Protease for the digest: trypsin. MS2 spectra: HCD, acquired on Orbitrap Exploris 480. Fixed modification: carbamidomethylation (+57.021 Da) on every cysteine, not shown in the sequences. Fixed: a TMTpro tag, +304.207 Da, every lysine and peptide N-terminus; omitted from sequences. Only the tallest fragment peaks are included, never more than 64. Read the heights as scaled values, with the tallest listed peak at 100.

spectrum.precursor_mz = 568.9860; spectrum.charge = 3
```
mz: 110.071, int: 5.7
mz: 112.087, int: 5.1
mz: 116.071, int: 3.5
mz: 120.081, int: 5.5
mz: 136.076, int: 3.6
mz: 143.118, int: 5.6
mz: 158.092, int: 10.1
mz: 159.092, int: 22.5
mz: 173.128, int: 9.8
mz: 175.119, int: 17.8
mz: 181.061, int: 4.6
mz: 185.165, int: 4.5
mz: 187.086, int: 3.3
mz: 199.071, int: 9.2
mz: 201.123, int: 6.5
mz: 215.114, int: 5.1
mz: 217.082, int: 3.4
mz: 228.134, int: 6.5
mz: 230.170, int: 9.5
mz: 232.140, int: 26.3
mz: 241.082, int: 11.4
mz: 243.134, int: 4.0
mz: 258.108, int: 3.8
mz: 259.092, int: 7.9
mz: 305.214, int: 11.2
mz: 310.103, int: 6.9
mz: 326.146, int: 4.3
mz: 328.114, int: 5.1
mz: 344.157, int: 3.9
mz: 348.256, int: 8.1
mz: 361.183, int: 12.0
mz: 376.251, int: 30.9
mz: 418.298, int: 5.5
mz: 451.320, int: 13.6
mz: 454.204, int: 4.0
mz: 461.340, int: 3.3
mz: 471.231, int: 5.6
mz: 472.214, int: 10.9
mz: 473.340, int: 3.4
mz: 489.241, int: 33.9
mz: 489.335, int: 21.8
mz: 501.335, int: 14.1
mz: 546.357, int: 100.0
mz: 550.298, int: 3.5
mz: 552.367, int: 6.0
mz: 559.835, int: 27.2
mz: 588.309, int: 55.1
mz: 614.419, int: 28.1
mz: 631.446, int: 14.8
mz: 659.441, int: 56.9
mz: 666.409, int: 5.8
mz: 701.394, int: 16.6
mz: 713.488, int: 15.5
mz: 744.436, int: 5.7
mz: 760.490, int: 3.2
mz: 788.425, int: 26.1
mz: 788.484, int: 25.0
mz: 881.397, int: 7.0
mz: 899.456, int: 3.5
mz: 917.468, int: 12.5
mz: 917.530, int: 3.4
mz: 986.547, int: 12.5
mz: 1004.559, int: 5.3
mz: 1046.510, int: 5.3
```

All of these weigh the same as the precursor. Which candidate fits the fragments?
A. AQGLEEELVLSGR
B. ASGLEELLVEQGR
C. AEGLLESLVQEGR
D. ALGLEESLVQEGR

D.

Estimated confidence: 99%
Fragment matches: 175.119: y1, 232.140: y2, 361.183: y3, 489.241: y4, 588.309: y5, 701.394: y6, 788.425: y7, 917.468: y8, 1046.510: y9, 376.251: b1, 489.335: b2, 546.357: b3, 659.441: b4, 788.484: b5, 917.530: b6, 1004.559: b7, 158.092: y1-NH3, 215.114: y2-NH3, 344.157: y3-NH3, 471.231: y4-H2O, 472.214: y4-NH3, 899.456: y8-H2O, 986.547: b7-H2O, 348.256: a1, 461.340: a2, 631.446: a4, 760.490: a5, 173.128: internal SL-CO, 199.071: internal ES-H2O, 201.123: internal SL, 217.082: internal ES, 228.134: internal VQ, 241.082: internal EE-H2O, 243.134: internal LE, 258.108: internal QE, 259.092: internal EE, 112.087: immonium R-NH3, 305.214: cleaved tag